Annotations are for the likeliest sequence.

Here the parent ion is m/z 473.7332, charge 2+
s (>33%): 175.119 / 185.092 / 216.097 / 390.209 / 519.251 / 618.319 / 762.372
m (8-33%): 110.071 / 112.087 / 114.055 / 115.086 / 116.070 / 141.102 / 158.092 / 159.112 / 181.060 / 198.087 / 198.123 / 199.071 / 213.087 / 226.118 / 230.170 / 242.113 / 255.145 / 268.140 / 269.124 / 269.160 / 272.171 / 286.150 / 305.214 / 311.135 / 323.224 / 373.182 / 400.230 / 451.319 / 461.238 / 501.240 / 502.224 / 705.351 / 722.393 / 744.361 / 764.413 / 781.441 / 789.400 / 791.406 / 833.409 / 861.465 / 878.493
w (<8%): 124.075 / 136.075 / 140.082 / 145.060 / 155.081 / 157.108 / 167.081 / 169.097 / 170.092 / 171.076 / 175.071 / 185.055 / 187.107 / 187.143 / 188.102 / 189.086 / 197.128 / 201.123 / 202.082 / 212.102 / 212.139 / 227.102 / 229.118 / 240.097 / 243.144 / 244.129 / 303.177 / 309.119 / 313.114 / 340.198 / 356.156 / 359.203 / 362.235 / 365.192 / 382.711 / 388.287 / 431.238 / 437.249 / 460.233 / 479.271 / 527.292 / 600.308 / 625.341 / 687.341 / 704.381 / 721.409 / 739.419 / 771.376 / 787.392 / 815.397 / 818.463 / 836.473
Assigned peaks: y1 +R 175.119 | y2 +Q 303.177 | y3 +S 390.209 | y4 +E 519.251 | y5 +V 618.319 | y6 +S 705.351 | y7 +G 762.372 | y8 +A 833.409 | b1 +[Acetyl]-A 114.055 | b2 +A 185.092 | b3 +G 242.113 | y1-H2O 157.108 | y1-NH3 158.092 | y2-NH3 286.150 | y3-NH3 373.182 | y4-H2O 501.240 | y4-NH3 502.224 | y5-H2O 600.308 | y6-H2O 687.341 | y7-H2O 744.361 | y8-H2O 815.397 | b2-H2O 167.081 | b4-H2O 311.135 | internal GS 145.060 | internal SV-CO 159.112 | internal SV-H2O 169.097 | internal SV 187.107 | internal SQ-CO 188.102 | internal SQ-H2O 198.087 | internal VE-CO 201.123 | internal SQ 216.097 | internal GSV-H2O 226.118 | internal VE 229.118 | internal GSV 244.129 | Imm-R-NH3 112.087
Leading candidate: [Acetyl]-AAGSVESQR (confidence 0.99)
Mods: acetylation on the N-terminus
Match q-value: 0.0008
Protein: DNA-directed RNA polymerase I subunit RPA43 (Polr1f, Q78WZ7)
Protein positions: 2-10
Species: Mus musculus

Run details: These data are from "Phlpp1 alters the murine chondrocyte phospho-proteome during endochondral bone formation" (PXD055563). Sampled organism(s): Mus musculus. The peptides result from digestion with trypsin. Instrument = Orbitrap Fusion Lumos.